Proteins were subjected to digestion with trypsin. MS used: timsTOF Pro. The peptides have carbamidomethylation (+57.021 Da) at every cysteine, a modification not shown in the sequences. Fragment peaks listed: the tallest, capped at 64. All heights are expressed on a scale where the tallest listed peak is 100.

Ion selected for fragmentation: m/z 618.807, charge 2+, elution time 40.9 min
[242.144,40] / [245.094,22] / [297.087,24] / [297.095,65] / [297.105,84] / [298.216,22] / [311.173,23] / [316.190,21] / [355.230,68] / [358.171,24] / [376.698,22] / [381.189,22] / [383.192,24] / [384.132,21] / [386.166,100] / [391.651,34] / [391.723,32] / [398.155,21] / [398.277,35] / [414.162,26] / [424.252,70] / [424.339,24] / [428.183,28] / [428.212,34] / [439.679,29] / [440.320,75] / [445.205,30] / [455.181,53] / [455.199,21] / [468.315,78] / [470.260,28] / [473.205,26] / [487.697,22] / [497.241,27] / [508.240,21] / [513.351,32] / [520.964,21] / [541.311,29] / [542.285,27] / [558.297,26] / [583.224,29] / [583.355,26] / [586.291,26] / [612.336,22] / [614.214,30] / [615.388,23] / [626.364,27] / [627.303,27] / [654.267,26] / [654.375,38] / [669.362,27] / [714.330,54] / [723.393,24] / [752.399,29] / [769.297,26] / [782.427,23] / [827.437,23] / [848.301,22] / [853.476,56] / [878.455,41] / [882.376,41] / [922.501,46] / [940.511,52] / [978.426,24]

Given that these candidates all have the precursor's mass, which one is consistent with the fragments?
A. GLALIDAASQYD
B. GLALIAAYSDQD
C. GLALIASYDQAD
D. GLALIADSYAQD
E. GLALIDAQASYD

Answer: E

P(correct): 99%
Annotated peaks: 386.166 is internal-DAQA, 297.105 is y2, 468.315 is b5, 440.320 is a5, 355.230 is b4, 853.476 is b9, 455.181 is y4, 940.511 is b10, 922.501 is b10-H2O, 882.376 is y8, 242.144 is b3, 654.375 is b7, 428.212 is internal-IDAQ, 583.224 is y5, 654.267 is y6, 769.297 is y7, 583.355 is b6, 978.426 is y9-NH3, 358.171 is internal-AQAS, 782.427 is b8, 384.132 is y3